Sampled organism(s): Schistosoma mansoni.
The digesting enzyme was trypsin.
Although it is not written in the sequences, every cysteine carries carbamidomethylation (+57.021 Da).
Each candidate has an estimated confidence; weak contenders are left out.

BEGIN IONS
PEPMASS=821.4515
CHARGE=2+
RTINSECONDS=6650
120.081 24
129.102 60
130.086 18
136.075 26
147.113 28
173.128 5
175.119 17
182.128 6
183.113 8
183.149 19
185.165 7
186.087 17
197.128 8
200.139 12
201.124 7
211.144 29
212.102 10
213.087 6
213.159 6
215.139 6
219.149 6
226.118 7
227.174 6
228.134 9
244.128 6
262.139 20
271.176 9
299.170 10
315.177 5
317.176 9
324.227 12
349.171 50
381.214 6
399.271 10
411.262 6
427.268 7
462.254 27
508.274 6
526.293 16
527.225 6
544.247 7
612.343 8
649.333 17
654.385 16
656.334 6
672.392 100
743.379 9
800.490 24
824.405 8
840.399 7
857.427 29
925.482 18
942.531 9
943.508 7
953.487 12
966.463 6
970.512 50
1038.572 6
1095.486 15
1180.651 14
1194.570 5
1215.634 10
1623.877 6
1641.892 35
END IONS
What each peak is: 129.102 = y1-H2O; 130.086 = y1-NH3; 147.113 = y1; 173.128 = internal LS-CO; 182.128 = b2-H2O; 183.113 = b2-NH3; 183.149 = internal IP-CO; 186.087 = internal GQ; 200.139 = b2; 201.124 = internal LS; 211.144 = internal IP; 227.174 = internal LL; 228.134 = internal NI; 244.128 = y2-H2O; 262.139 = y2; 299.170 = internal LGQ; 324.227 = internal IPL; 349.171 = y3; 399.271 = a5; 411.262 = internal PLLS; 427.268 = b5; 462.254 = y4; 612.343 = b7; 654.385 = y6-H2O; 672.392 = y6; 743.379 = b8; 840.399 = b9-NH3; 857.427 = b9; 953.487 = b10-NH3; 970.512 = b10; 1180.651 = b12; 1215.634 = y11; 1641.892 = precursor
Interpretation: KAGGLGQMNIPLLSDK (almost certain)
Chemical formula: C71H124N20O22S
Calculated mass: 1640.8920 Da
Precursor error: -2.1 ppm
Share of listed intensity explained: 68%
Backbone bonds with an ion: 10 of 15
Observed mass: 1640.888 Da